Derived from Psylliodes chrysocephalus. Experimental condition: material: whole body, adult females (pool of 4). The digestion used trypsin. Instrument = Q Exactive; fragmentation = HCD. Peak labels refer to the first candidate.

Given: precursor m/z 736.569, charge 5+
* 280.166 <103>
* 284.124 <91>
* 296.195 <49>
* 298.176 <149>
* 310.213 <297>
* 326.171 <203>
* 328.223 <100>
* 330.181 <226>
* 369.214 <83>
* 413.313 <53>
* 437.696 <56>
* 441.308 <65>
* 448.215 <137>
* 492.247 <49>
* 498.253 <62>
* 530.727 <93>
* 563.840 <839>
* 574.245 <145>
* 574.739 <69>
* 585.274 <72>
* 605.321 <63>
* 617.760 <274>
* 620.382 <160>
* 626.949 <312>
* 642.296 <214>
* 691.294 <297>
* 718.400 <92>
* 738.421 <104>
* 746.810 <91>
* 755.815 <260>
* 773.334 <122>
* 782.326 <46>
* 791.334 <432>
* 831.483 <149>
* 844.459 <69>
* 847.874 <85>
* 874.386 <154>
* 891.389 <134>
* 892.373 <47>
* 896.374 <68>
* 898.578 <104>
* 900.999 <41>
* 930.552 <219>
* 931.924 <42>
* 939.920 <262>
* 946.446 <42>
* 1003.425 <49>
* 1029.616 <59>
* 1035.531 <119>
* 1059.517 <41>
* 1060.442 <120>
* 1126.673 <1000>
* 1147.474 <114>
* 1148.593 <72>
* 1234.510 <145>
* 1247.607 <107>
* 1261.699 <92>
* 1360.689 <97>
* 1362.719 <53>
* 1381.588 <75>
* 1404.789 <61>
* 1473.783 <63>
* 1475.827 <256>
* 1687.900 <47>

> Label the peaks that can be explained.
y4 = 448.215, y5 +H = 585.274, y6 +G = 642.296, y7 +M = 773.334, y8 +T = 874.386, y8++ = 437.696, y9 +E = 1003.425, y10 +G = 1060.442, y10++ = 530.727, y11 +S = 1147.474, y11++ = 574.245, y12 +S = 1234.510, y12++ = 617.760, y13 +F = 1381.588, y13++ = 691.294, y14++ +E = 755.815, y15++ +A = 791.334, y16++ +I = 847.874, y17++ +S = 891.389, y18++ +P = 939.920, y18+++ = 626.949, b3 +LTL = 328.223, b4 +L = 441.308, b8 = 898.578, b12 = 1404.789, b13 +A = 1475.827, b13++ = 738.421, b15 +PD = 1687.900, b15++ = 844.459, b16++ +L = 900.999, y14-H2O++ = 746.810, y15-H2O++ = 782.326, b3-H2O = 310.213, a4 = 413.313, internal-LPS-H2O = 280.166, internal-APD = 284.124, internal-LPS = 298.176, internal-PDL = 326.171, internal-PSIA = 369.214, internal-PSIAE = 498.253

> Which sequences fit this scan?
LTLLSTIRPDFFAPDLPSIAEFSSGETMGHSADR
Probability correct: 99%
Probably mixed in: FSIPVVLLDETLK (2+), giving y6 = 718.400, y7 = 831.483, y8 = 930.552, y9 = 1029.616, y10 = 1126.673